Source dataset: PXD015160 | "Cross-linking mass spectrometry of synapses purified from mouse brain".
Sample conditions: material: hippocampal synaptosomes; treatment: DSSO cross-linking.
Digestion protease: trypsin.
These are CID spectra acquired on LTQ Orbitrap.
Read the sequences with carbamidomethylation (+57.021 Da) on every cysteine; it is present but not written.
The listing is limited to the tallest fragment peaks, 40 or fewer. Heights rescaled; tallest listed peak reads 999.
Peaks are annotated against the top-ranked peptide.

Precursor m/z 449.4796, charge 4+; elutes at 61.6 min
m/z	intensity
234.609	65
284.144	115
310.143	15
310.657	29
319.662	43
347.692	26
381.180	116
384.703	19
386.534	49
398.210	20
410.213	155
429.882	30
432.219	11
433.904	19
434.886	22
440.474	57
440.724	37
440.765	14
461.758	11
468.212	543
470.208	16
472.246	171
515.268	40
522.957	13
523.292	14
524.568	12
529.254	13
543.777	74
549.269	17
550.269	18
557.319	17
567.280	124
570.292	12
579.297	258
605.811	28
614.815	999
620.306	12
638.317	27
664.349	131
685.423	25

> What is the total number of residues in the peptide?
17 residues long.

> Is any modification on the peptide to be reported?
Yes, as follows: dioxidation on M16.

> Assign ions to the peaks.
- 614.815: b12 2+
- 468.212: y4
- 579.297: b11 2+
- 472.246: b14 3+
- 410.213: b12 3+
- 664.349: b13 2+
- 567.280: y5
- 381.180: y3
- 284.144: y5 2+
- 543.777: b10 2+
- 234.609: y4 2+
- 386.534: b11 3+
- 319.662: y6 2+
- 515.268: b9 2+
- 310.657: y6-H2O 2+
- 605.811: b12-H2O 2+
- 638.317: y6
- 550.269: b16 3+
- 549.269: y5-H2O
- 310.143: y2
- 570.292: b11-H2O 2+
- 620.306: y6-H2O

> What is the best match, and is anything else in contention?
* CIVHIHTPAGAAVSAM(diox)K [0.90]